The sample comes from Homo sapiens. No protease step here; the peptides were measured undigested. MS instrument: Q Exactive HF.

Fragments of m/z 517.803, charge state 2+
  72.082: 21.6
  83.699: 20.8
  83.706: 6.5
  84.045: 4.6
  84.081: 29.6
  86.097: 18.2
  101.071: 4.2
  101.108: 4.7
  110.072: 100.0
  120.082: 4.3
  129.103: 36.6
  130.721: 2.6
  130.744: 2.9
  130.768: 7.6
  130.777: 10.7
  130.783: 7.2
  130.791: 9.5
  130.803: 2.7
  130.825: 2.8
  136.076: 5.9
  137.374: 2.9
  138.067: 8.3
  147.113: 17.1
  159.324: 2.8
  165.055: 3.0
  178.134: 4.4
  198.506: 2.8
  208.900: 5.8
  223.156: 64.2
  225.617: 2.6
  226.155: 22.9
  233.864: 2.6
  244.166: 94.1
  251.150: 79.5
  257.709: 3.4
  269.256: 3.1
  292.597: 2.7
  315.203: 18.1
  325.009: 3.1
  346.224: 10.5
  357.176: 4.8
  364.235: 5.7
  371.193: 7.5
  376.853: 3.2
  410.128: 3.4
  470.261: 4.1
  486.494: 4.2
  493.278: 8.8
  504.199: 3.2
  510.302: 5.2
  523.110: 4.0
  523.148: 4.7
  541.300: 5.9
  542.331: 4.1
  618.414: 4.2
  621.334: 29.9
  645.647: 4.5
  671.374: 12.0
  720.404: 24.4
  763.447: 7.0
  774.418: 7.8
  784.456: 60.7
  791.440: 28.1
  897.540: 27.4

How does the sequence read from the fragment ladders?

Precursor at m/z 517.803 and 2+, hence neutral mass 1033.591 Da.

y ladder from the C-terminus, baseline water + proton = 19.018:
y1 147.113: +128.095 = K
y2 244.166: +97.053 = P
y3 315.203: +71.037 = A
y5 542.331: +227.128 = a gap (could be A + R, or L/I + N, or Q + V, in either order)
y6 671.374: +129.043 = E
y7 784.456: +113.082 = L/I
y8 897.540: +113.084 = L/I
Remainder from the last y ion to MH+: 137.06 = H

Beginning at a proton (1.007), read the b ions from the N-terminus:
b2 251.150: +250.143 = a gap (could be H + L/I, in either order)
b3 364.235: +113.085 = L/I
b4 493.278: +129.043 = E
b5 621.334: +128.056 = Q
b6 720.404: +99.070 = V
b7 791.440: +71.036 = A
Remaining mass between the last b ion and MH+ - H2O: 225.15 = a gap (could be K + P, in either order)

Result: HLLEQVAPK, 1033.592 Da (calculated). The mass differences alone cannot distinguish L from I.

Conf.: 99%
Peak annotations: 72.08: imm(V), 84.05: imm(E-H2O), 84.08: imm(K-NH3), 86.10: imm(L/I), 101.07: imm(Q), 101.11: imm(K), 110.07: imm(H), 129.10: y1-H2O, 147.11: y1, 223.16: a2, 226.16: y2-H2O, 244.17: y2, 251.15: b2, 315.20: y3, 346.22: b3-H2O, 357.18: internal EQV, 364.24: b3, 371.19: internal LEQ, 470.26: internal LEQV, 493.28: b4, 542.33: y5, 621.33: b5, 671.37: y6, 720.40: b6, 763.45: a7, 774.42: b7-NH3, 784.46: y7, 791.44: b7, 897.54: y8